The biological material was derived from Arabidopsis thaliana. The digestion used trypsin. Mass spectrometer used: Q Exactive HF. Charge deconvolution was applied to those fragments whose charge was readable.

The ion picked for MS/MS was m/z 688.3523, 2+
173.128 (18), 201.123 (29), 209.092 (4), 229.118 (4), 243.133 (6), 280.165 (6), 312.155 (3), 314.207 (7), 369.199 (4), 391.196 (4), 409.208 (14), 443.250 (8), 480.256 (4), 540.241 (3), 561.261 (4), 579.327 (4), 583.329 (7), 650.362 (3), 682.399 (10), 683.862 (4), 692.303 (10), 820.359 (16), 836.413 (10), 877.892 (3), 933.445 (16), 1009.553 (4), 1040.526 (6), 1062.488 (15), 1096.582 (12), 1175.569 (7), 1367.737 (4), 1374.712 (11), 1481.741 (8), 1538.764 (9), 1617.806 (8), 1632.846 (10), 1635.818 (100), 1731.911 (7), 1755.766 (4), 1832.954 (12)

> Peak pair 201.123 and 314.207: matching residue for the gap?
The spacing comes out at 113.084. That corresponds to leucine or isoleucine (L/I), residue mass 113.084.

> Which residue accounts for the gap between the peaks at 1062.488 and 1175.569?
Measured gap 113.081 versus residue mass 113.084: a match to leucine or isoleucine (L/I).

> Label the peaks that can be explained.
173.128 [a2], 201.123 [b2], 314.207 [b3], 443.250 [b4], 561.261 [y4], 692.303 [y5], 820.359 [y6], 933.445 [y7], 1062.488 [y8], 1175.569 [y9]

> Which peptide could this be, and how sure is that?
SLLEIQMEEQR
Probability correct: 0.99

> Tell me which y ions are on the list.
y4, y5, y6, y7, y8 and y9.

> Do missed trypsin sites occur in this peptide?
Zero missed sites.

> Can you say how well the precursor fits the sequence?
The m/z should be 688.3479 in theory, so the error is +6.3 ppm.